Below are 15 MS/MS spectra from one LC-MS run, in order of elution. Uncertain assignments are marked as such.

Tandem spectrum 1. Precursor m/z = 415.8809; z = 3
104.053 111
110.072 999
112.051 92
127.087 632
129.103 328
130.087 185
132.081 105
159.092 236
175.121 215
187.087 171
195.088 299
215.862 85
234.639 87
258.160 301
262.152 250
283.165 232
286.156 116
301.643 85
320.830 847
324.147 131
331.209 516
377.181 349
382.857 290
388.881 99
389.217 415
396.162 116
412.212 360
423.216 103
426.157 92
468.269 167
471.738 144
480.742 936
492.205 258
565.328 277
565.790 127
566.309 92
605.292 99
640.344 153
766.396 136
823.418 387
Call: VWHGSNPHGVR
Conf.: 0.99
Close rivals: none
Chemical formula: C55H80N20O14
Matched intensity: 65%
Protein match: Collagen alpha-1(XV) chain (Col15a1, O35206)
Order not shown by the fragments: S5-N6, G9-V10
Identified fragments:
104.053 111 unknown
110.072 999 Imm-H
112.051 92 unknown
127.087 632 unknown
129.103 328 unknown
130.087 185 unknown
132.081 105 unknown
159.092 236 Imm-W
175.121 215 y1
187.087 171 unknown
195.088 299 int HG
215.862 85 unknown
234.639 87 y4 2+
258.160 301 a2
262.152 250 unknown
283.165 232 y5 2+
286.156 116 b2
301.643 85 unknown
320.830 847 y9 3+
324.147 131 int WH
331.209 516 y3
377.181 349 unknown
382.857 290 y10 3+
388.881 99 unknown
389.217 415 unknown
396.162 116 int HGSN
412.212 360 y8 2+
423.216 103 b3
426.157 92 unknown
468.269 167 y4
471.738 144 y9-H2O 2+
480.742 936 y9 2+
492.205 258 unknown
565.328 277 y5
565.790 127 unknown
566.309 92 unknown
605.292 99 unknown
640.344 153 unknown
766.396 136 y7
823.418 387 y8

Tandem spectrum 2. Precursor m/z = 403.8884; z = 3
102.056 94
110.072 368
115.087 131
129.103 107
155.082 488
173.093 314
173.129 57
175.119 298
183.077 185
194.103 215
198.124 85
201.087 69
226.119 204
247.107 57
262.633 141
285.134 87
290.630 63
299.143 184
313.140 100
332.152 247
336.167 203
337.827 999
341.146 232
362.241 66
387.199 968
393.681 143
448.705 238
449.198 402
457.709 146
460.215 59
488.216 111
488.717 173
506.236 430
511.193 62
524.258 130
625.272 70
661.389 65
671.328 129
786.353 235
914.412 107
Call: QYTGVN[Deamidated]AISKK
Conf.: 0.30
Close rivals: something unlisted - 0.70
Identified fragments:
102.056 94 unknown
110.072 368 unknown
115.087 131 unknown
129.103 107 y1-H2O
155.082 488 unknown
173.093 314 unknown
173.129 57 unknown
175.119 298 unknown
183.077 185 unknown
194.103 215 unknown
198.124 85 unknown
201.087 69 unknown
226.119 204 unknown
247.107 57 unknown
262.633 141 unknown
285.134 87 unknown
290.630 63 unknown
299.143 184 unknown
313.140 100 unknown
332.152 247 unknown
336.167 203 unknown
337.827 999 unknown
341.146 232 unknown
362.241 66 y3
387.199 968 unknown
393.681 143 unknown
448.705 238 unknown
449.198 402 unknown
457.709 146 unknown
460.215 59 unknown
488.216 111 unknown
488.717 173 unknown
506.236 430 unknown
511.193 62 unknown
524.258 130 unknown
625.272 70 unknown
661.389 65 y6
671.328 129 unknown
786.353 235 unknown
914.412 107 unknown

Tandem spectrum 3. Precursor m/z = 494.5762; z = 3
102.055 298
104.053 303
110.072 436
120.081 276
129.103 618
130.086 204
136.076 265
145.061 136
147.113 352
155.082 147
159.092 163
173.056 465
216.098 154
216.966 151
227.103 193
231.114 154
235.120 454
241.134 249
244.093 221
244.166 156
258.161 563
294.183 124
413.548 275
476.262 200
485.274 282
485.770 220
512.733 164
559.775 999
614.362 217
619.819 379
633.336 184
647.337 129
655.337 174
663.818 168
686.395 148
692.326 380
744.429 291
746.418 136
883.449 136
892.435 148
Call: [Carbamyl]-EAPQDFHPDRVK
Conf.: 0.40
Close rivals: something unlisted - 0.60
Identified fragments:
102.055 298 Imm-E
104.053 303 unknown
110.072 436 Imm-H
120.081 276 Imm-F
129.103 618 y1-H2O
130.086 204 y1-NH3
136.076 265 unknown
145.061 136 a1
147.113 352 y1
155.082 147 unknown
159.092 163 unknown
173.056 465 b1
216.098 154 a2
216.966 151 unknown
227.103 193 unknown
231.114 154 unknown
235.120 454 unknown
241.134 249 unknown
244.093 221 b2
244.166 156 unknown
258.161 563 unknown
294.183 124 unknown
413.548 275 y10 3+
476.262 200 unknown
485.274 282 unknown
485.770 220 unknown
512.733 164 unknown
559.775 999 unknown
614.362 217 y5
619.819 379 y10 2+
633.336 184 unknown
647.337 129 unknown
655.337 174 y11 2+
663.818 168 unknown
686.395 148 unknown
692.326 380 unknown
744.429 291 unknown
746.418 136 unknown
883.449 136 unknown
892.435 148 unknown

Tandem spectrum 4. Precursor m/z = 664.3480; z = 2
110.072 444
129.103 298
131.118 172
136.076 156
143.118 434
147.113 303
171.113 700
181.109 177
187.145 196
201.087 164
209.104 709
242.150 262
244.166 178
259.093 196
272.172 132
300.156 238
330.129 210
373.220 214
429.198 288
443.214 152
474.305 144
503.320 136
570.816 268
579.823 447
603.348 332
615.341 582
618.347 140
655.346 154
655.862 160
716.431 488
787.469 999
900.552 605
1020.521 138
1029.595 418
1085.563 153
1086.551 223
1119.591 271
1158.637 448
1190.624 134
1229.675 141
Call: HAVDTSVN[Deamidated]GVSIK
Conf.: 0.98
Close rivals: none
Chemical formula: C56H94N16O21
Matched intensity: 24%
Protein match: Inter-alpha-trypsin inhibitor heavy chain H1 (Itih1, Q61702)
Order not shown by the fragments: D4-V7, G9-I12
Identified fragments:
110.072 444 Imm-H
129.103 298 y1-H2O
131.118 172 unknown
136.076 156 unknown
143.118 434 unknown
147.113 303 y1
171.113 700 unknown
181.109 177 a2
187.145 196 unknown
201.087 164 unknown
209.104 709 b2
242.150 262 unknown
244.166 178 unknown
259.093 196 unknown
272.172 132 unknown
300.156 238 unknown
330.129 210 unknown
373.220 214 unknown
429.198 288 unknown
443.214 152 unknown
474.305 144 unknown
503.320 136 y5
570.816 268 unknown
579.823 447 unknown
603.348 332 unknown
615.341 582 unknown
618.347 140 y6
655.346 154 precursor-H2O 2+
655.862 160 unknown
716.431 488 unknown
787.469 999 unknown
900.552 605 unknown
1020.521 138 y10
1029.595 418 unknown
1085.563 153 unknown
1086.551 223 unknown
1119.591 271 y11
1158.637 448 unknown
1190.624 134 y12
1229.675 141 unknown

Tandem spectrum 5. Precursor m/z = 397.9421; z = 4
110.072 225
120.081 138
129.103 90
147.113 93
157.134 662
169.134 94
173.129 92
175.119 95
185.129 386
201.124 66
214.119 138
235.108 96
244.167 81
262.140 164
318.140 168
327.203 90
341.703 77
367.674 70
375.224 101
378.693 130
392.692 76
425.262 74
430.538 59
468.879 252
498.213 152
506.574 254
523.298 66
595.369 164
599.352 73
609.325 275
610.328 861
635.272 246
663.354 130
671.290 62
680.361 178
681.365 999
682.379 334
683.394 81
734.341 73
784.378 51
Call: ALDRDFHVHC[Carbamidomethyl]YR
Conf.: 0.99
Close rivals: none
Chemical formula: C69H101N23O19S
Matched intensity: 37%
Protein match: Lipoma-preferred partner homolog (Lpp, Q8BFW7)
Order not shown by the fragments: R4-H7, C10-Y11
Identified fragments:
110.072 225 Imm-H
120.081 138 Imm-F
129.103 90 unknown
147.113 93 unknown
157.134 662 a2
169.134 94 unknown
173.129 92 unknown
175.119 95 y1
185.129 386 b2
201.124 66 unknown
214.119 138 unknown
235.108 96 unknown
244.167 81 unknown
262.140 164 unknown
318.140 168 y4 2+
327.203 90 unknown
341.703 77 unknown
367.674 70 y5 2+
375.224 101 unknown
378.693 130 unknown
392.692 76 unknown
425.262 74 unknown
430.538 59 y9 3+
468.879 252 y10 3+
498.213 152 y3
506.574 254 y11 3+
523.298 66 unknown
595.369 164 unknown
599.352 73 unknown
609.325 275 unknown
610.328 861 unknown
635.272 246 y4
663.354 130 unknown
671.290 62 unknown
680.361 178 unknown
681.365 999 unknown
682.379 334 unknown
683.394 81 unknown
734.341 73 y5
784.378 51 unknown

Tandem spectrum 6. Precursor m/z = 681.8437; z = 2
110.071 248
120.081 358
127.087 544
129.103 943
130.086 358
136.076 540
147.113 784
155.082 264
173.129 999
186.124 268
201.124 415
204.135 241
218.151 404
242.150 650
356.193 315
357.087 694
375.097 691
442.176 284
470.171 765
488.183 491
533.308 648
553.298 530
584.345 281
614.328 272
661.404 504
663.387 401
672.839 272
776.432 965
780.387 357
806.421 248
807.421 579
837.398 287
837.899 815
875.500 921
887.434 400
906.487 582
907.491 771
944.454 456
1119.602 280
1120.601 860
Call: C[Pyro-carbamidomethyl]GSSLVDKPFAAK
Conf.: 0.70
Close rivals: something unlisted - 0.30
Identified fragments:
110.071 248 unknown
120.081 358 Imm-F
127.087 544 unknown
129.103 943 y1-H2O
130.086 358 y1-NH3
136.076 540 unknown
147.113 784 y1
155.082 264 unknown
173.129 999 unknown
186.124 268 unknown
201.124 415 y2-NH3
204.135 241 unknown
218.151 404 y2
242.150 650 unknown
356.193 315 unknown
357.087 694 b4-H2O
375.097 691 b4
442.176 284 unknown
470.171 765 b5-H2O
488.183 491 b5
533.308 648 y5
553.298 530 unknown
584.345 281 unknown
614.328 272 unknown
661.404 504 y6
663.387 401 unknown
672.839 272 precursor-H2O 2+
776.432 965 y7
780.387 357 unknown
806.421 248 unknown
807.421 579 unknown
837.398 287 unknown
837.899 815 unknown
875.500 921 y8
887.434 400 unknown
906.487 582 unknown
907.491 771 unknown
944.454 456 unknown
1119.602 280 unknown
1120.601 860 unknown

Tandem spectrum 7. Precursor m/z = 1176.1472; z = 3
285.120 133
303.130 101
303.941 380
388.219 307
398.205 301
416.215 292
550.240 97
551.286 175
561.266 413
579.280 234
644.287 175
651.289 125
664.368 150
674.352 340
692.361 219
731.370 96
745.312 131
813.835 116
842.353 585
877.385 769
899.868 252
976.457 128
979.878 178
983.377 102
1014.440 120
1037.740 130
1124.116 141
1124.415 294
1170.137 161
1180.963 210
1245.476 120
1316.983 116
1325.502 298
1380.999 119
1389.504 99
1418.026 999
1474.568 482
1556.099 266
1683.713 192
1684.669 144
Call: TGSGLYLGQC[Carbamidomethyl]ELC[Carbamidomethyl]EC[Carbamidomethyl]N[Deamidated]GHSDLC[Carbamidomethyl]HPETGAC[Carbamidomethyl]SR
Conf.: 0.99
Close rivals: none
Chemical formula: C139H216N44O54S5
Matched intensity: 91%
Protein match: Basement membrane-specific heparan sulfate proteoglycan core protein (Hspg2, Q05793)
Order not shown by the fragments: T1-G2, S3-G4, Q9-C10, C13-E14, S19-D20, L21-C22, P24-E25, G27-R31
Identified fragments:
285.120 133 b4-H2O
303.130 101 b4
303.941 380 unknown
388.219 307 a5
398.205 301 b5-H2O
416.215 292 b5
550.240 97 y5
551.286 175 a6
561.266 413 b6-H2O
579.280 234 b6
644.287 175 y11 2+
651.289 125 y6
664.368 150 a7
674.352 340 b7-H2O
692.361 219 b7
731.370 96 b8-H2O
745.312 131 y13 2+
813.835 116 y14 2+
842.353 585 y15 2+
877.385 769 y8
899.868 252 y16 2+
976.457 128 unknown
979.878 178 y17 2+
983.377 102 unknown
1014.440 120 y9
1037.740 130 unknown
1124.116 141 unknown
1124.415 294 y19 2+
1170.137 161 precursor-H2O 3+
1180.963 210 y20 2+
1245.476 120 y21 2+
1316.983 116 y22-NH3 2+
1325.502 298 b23 2+
1380.999 119 y23-NH3 2+
1389.504 99 y23 2+
1418.026 999 y24 2+
1474.568 482 y25 2+
1556.099 266 y26 2+
1683.713 192 y15
1684.669 144 y29 2+

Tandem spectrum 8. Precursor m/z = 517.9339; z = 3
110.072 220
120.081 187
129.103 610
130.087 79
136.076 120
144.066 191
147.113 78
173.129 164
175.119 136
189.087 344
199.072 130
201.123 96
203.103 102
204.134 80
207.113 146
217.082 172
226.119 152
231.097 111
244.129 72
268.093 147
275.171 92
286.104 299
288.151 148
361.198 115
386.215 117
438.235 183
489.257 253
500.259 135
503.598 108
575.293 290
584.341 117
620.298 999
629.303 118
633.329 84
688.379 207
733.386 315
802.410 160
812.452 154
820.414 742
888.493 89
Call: DK[Carbamyl]TEFSIIHYAGK
Conf.: 0.65
Close rivals: [Carbamyl]-DKTEFSIIHYAGK - 0.15; something unlisted - 0.20
The site of the modification is ambiguous.
Identified fragments (best match):
110.072 220 Imm-H
120.081 187 Imm-F
129.103 610 y1-H2O
130.087 79 y1-NH3
136.076 120 Imm-Y
144.066 191 unknown
147.113 78 y1
173.129 164 unknown
175.119 136 unknown
189.087 344 unknown
199.072 130 unknown
201.123 96 unknown
203.103 102 unknown
204.134 80 y2
207.113 146 unknown
217.082 172 unknown
226.119 152 unknown
231.097 111 unknown
244.129 72 unknown
268.093 147 unknown
275.171 92 y3
286.104 299 unknown
288.151 148 y5 2+
361.198 115 unknown
386.215 117 unknown
438.235 183 y4
489.257 253 unknown
500.259 135 unknown
503.598 108 unknown
575.293 290 y5
584.341 117 unknown
620.298 999 unknown
629.303 118 unknown
633.329 84 y11 2+
688.379 207 y6
733.386 315 unknown
802.410 160 unknown
812.452 154 unknown
820.414 742 unknown
888.493 89 y8

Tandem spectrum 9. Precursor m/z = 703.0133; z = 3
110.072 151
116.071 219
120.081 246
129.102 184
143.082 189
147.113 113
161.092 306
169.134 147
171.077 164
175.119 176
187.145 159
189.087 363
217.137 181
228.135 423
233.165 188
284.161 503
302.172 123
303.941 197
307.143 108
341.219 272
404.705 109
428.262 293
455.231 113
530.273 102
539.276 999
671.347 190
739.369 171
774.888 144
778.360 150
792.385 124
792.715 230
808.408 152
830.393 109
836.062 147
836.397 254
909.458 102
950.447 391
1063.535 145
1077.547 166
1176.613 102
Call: STLQEAN[Deamidated]DILNNLKDFDR
Conf.: 0.30
Close rivals: STLQEANDILNN[Deamidated]LKDFDR - 0.25; STLQEANDILN[Deamidated]NLKDFDR - 0.25; something unlisted - 0.20
The site of the modification is ambiguous.
Identified fragments (best match):
110.072 151 unknown
116.071 219 unknown
120.081 246 Imm-F
129.102 184 unknown
143.082 189 unknown
147.113 113 unknown
161.092 306 a2
169.134 147 unknown
171.077 164 b2-H2O
175.119 176 y1
187.145 159 unknown
189.087 363 b2
217.137 181 unknown
228.135 423 unknown
233.165 188 unknown
284.161 503 b3-H2O
302.172 123 b3
303.941 197 unknown
307.143 108 unknown
341.219 272 int ILN
404.705 109 unknown
428.262 293 unknown
455.231 113 unknown
530.273 102 unknown
539.276 999 unknown
671.347 190 unknown
739.369 171 y12 2+
774.888 144 y13 2+
778.360 150 unknown
792.385 124 unknown
792.715 230 unknown
808.408 152 unknown
830.393 109 unknown
836.062 147 unknown
836.397 254 unknown
909.458 102 b16 2+
950.447 391 unknown
1063.535 145 unknown
1077.547 166 unknown
1176.613 102 unknown

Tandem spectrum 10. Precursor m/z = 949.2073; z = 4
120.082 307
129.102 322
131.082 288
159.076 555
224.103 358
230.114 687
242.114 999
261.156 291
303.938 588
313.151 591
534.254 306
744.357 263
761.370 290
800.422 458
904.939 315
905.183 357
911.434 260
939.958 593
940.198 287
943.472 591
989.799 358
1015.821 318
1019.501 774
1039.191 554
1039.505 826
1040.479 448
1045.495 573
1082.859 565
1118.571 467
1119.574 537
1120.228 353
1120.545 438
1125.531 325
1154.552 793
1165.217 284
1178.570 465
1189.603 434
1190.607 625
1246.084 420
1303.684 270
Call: GTTASQMAQALALDKC[Carbamidomethyl]SGN[Deamidated]GGGDVHQGFQSLLTEVNK selected as M+2
Conf.: 0.70
Close rivals: something unlisted - 0.30
Identified fragments:
120.082 307 Imm-F
129.102 322 y1-H2O
131.082 288 y2 2+
159.076 555 b2
224.103 358 unknown
230.114 687 unknown
242.114 999 b3-H2O
261.156 291 y2
303.938 588 unknown
313.151 591 b4-H2O
534.254 306 unknown
744.357 263 unknown
761.370 290 unknown
800.422 458 y14 2+
904.939 315 unknown
905.183 357 unknown
911.434 260 y26 3+
939.958 593 unknown
940.198 287 unknown
943.472 591 y18 2+
989.799 358 unknown
1015.821 318 unknown
1019.501 774 unknown
1039.191 554 unknown
1039.505 826 unknown
1040.479 448 unknown
1045.495 573 unknown
1082.859 565 y31 3+
1118.571 467 unknown
1119.574 537 unknown
1120.228 353 unknown
1120.545 438 unknown
1125.531 325 y32 3+
1154.552 793 y33 3+
1165.217 284 unknown
1178.570 465 unknown
1189.603 434 unknown
1190.607 625 unknown
1246.084 420 unknown
1303.684 270 unknown

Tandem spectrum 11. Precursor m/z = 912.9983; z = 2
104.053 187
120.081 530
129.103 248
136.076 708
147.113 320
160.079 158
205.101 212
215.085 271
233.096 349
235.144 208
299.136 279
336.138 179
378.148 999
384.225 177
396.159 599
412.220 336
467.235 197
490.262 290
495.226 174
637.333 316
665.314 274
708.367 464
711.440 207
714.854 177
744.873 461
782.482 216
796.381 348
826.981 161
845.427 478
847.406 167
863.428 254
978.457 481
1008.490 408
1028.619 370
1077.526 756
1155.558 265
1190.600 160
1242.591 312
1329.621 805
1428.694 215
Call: N[Deamidated]GNPLNSVFVAPAVTPVK
Conf.: 0.55
Close rivals: NGN[Deamidated]PLNSVFVAPAVTPVK - 0.05; NGNPLN[Deamidated]SVFVAPAVTPVK - 0.05; something unlisted - 0.35
The site of the modification is ambiguous.
Identified fragments (best match):
104.053 187 unknown
120.081 530 Imm-F
129.103 248 y1-H2O
136.076 708 unknown
147.113 320 y1
160.079 158 unknown
205.101 212 unknown
215.085 271 unknown
233.096 349 unknown
235.144 208 unknown
299.136 279 unknown
336.138 179 unknown
378.148 999 unknown
384.225 177 unknown
396.159 599 unknown
412.220 336 unknown
467.235 197 unknown
490.262 290 unknown
495.226 174 unknown
637.333 316 unknown
665.314 274 unknown
708.367 464 unknown
711.440 207 y7
714.854 177 unknown
744.873 461 unknown
782.482 216 y8
796.381 348 unknown
826.981 161 y16 2+
845.427 478 unknown
847.406 167 unknown
863.428 254 unknown
978.457 481 unknown
1008.490 408 unknown
1028.619 370 y10
1077.526 756 unknown
1155.558 265 unknown
1190.600 160 unknown
1242.591 312 unknown
1329.621 805 unknown
1428.694 215 unknown

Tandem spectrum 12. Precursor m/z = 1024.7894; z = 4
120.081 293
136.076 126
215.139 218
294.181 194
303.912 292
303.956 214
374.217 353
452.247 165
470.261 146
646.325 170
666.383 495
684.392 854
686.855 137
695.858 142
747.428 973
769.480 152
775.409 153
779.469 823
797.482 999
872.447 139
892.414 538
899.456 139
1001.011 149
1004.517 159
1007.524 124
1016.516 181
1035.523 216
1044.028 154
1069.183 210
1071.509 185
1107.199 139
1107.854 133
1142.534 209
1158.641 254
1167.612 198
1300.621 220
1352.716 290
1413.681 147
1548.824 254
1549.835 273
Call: TPASLGPLGC[Carbamidomethyl]VHTVPATTPAASPLTFPTLDDFIPPHLQR selected as M+3
Conf.: 0.60
Close rivals: something unlisted - 0.40
Identified fragments:
120.081 293 Imm-F
136.076 126 unknown
215.139 218 unknown
294.181 194 unknown
303.912 292 unknown
303.956 214 unknown
374.217 353 y6 2+
452.247 165 b5-H2O
470.261 146 b5
646.325 170 b13 2+
666.383 495 unknown
684.392 854 unknown
686.855 137 b14-H2O 2+
695.858 142 b14 2+
747.428 973 y6
769.480 152 unknown
775.409 153 unknown
779.469 823 unknown
797.482 999 unknown
872.447 139 unknown
892.414 538 unknown
899.456 139 unknown
1001.011 149 unknown
1004.517 159 unknown
1007.524 124 unknown
1016.516 181 unknown
1035.523 216 b11-H2O
1044.028 154 b22 2+
1069.183 210 unknown
1071.509 185 unknown
1107.199 139 unknown
1107.854 133 unknown
1142.534 209 unknown
1158.641 254 unknown
1167.612 198 unknown
1300.621 220 unknown
1352.716 290 unknown
1413.681 147 unknown
1548.824 254 y13
1549.835 273 y13 isotope

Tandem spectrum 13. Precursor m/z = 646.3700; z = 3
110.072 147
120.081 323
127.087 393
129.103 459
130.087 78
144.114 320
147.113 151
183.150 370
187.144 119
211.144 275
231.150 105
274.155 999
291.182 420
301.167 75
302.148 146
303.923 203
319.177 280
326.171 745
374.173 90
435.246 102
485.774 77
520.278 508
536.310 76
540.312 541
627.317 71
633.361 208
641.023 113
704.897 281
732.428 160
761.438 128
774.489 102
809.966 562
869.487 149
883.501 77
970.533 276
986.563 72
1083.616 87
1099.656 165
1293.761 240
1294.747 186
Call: K[Carbamyl]FPLDPLITHVLPFEK
Conf.: 0.70
Close rivals: [Carbamyl]-KFPLDPLITHVLPFEK - 0.15
The site of the modification is ambiguous.
Protein match: Alcohol dehydrogenase 1 (Adh1, P00329)
Identified fragments (best match):
110.072 147 Imm-H
120.081 323 Imm-F
127.087 393 unknown
129.103 459 y1-H2O
130.087 78 y1-NH3
144.114 320 a1
147.113 151 y1
183.150 370 int PL-CO
187.144 119 unknown
211.144 275 int PL
231.150 105 unknown
274.155 999 unknown
291.182 420 a2
301.167 75 b2-H2O
302.148 146 b2-NH3
303.923 203 unknown
319.177 280 b2
326.171 745 int PLD
374.173 90 int PFE
435.246 102 y7 2+
485.774 77 y8 2+
520.278 508 y4
536.310 76 int PLDPL
540.312 541 y14 3+
627.317 71 b5-NH3
633.361 208 y5
641.023 113 unknown
704.897 281 y12 2+
732.428 160 y6
761.438 128 y13 2+
774.489 102 unknown
809.966 562 y14 2+
869.487 149 y7
883.501 77 y15 2+
970.533 276 y8
986.563 72 unknown
1083.616 87 y9
1099.656 165 unknown
1293.761 240 y11
1294.747 186 unknown

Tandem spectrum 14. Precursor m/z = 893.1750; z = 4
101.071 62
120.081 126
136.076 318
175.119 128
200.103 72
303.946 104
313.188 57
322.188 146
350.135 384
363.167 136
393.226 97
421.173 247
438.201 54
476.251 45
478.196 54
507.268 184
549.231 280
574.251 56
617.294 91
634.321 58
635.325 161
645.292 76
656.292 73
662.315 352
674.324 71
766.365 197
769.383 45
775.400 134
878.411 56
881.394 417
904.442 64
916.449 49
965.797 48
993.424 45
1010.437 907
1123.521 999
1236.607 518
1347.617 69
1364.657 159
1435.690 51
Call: VGQGC[Carbamidomethyl]ATPLSLFC[Carbamidomethyl]DDGDVKFVLDSAFLEGGHEK selected as M+1
Conf.: 0.60
Close rivals: something unlisted - 0.40
Identified fragments:
101.071 62 Imm-Q
120.081 126 Imm-F
136.076 318 unknown
175.119 128 unknown
200.103 72 unknown
303.946 104 unknown
313.188 57 unknown
322.188 146 unknown
350.135 384 unknown
363.167 136 unknown
393.226 97 unknown
421.173 247 unknown
438.201 54 unknown
476.251 45 unknown
478.196 54 unknown
507.268 184 unknown
549.231 280 unknown
574.251 56 unknown
617.294 91 unknown
634.321 58 unknown
635.325 161 unknown
645.292 76 unknown
656.292 73 y6
662.315 352 unknown
674.324 71 unknown
766.365 197 y14-NH3 2+
769.383 45 y7
775.400 134 unknown
878.411 56 unknown
881.394 417 unknown
904.442 64 unknown
916.449 49 y8
965.797 48 y26 3+
993.424 45 unknown
1010.437 907 unknown
1123.521 999 unknown
1236.607 518 unknown
1347.617 69 unknown
1364.657 159 unknown
1435.690 51 unknown

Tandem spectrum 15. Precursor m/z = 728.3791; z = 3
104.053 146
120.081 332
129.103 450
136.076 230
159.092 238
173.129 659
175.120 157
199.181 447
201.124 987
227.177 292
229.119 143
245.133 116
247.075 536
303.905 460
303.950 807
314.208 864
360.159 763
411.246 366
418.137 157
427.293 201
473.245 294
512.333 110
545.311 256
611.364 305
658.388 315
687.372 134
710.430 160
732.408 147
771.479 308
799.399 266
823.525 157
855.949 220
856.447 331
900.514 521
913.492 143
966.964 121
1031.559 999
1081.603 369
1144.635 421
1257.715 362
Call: MDILLN[Deamidated]GNMVEELVTVVHR
Conf.: 0.70
Close rivals: MDILLNGN[Deamidated]MVEELVTVVHR - 0.20
Protein match: Translation factor Guf1, mitochondrial (Guf1, Q8C3X4)
Identified fragments (best match):
104.053 146 Imm-M
120.081 332 unknown
129.103 450 unknown
136.076 230 unknown
159.092 238 unknown
173.129 659 unknown
175.120 157 y1
199.181 447 unknown
201.124 987 unknown
227.177 292 unknown
229.119 143 unknown
245.133 116 unknown
247.075 536 b2
303.905 460 unknown
303.950 807 unknown
314.208 864 int LVT
360.159 763 b3
411.246 366 y3
418.137 157 int N[Deamidated]GNM
427.293 201 unknown
473.245 294 b4
512.333 110 unknown
545.311 256 unknown
611.364 305 y5
658.388 315 unknown
687.372 134 unknown
710.430 160 y6
732.408 147 unknown
771.479 308 unknown
799.399 266 y14 2+
823.525 157 y7
855.949 220 y15 2+
856.447 331 y15 2+ isotope
900.514 521 unknown
913.492 143 unknown
966.964 121 unknown
1031.559 999 unknown
1081.603 369 y9
1144.635 421 unknown
1257.715 362 unknown

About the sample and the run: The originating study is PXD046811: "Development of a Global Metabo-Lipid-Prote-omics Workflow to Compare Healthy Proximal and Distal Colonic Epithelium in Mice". Species sampled: Mus musculus. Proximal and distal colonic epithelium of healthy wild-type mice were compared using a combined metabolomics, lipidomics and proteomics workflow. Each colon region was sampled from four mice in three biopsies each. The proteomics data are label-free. Recorded for this sample: genotype: wild type; health: healthy. The protease used was trypsin. Spectra were acquired by HCD fragmentation; the instrument was Q Exactive HF-X.